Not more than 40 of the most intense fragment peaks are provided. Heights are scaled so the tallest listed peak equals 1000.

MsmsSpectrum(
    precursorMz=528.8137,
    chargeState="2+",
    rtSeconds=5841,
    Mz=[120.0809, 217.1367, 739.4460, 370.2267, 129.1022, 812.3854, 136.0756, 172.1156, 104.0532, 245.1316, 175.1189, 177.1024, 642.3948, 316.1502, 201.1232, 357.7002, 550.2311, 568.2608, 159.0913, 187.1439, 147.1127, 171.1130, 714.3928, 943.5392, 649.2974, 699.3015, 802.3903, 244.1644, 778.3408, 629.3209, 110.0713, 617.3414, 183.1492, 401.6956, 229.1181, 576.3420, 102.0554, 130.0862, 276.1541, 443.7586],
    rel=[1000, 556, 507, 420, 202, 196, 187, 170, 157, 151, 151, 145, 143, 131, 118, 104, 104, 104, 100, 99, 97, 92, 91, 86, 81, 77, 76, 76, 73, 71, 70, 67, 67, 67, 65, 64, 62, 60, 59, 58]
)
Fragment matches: 120.0809 (immonium F), 171.1130 (b2+), 175.1189 (y1+), 370.2267 (y7++), 443.7586 (y8++), 642.3948 (y6+), 739.4460 (y7+), 943.5392 (y9+)
Top candidate: LGFPSGPILR
Confidence: low
Other contenders: LGFSPGPILR (very low)
The order of two neighbouring residues is in doubt.
Measured neutral mass: 1055.613 Da

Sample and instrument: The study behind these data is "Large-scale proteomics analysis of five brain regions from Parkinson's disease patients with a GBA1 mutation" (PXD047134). Origin (species): Homo sapiens. Proteins were proteolysed with trypsin. Mass spectrometer Q Exactive HF, fragmentation HCD.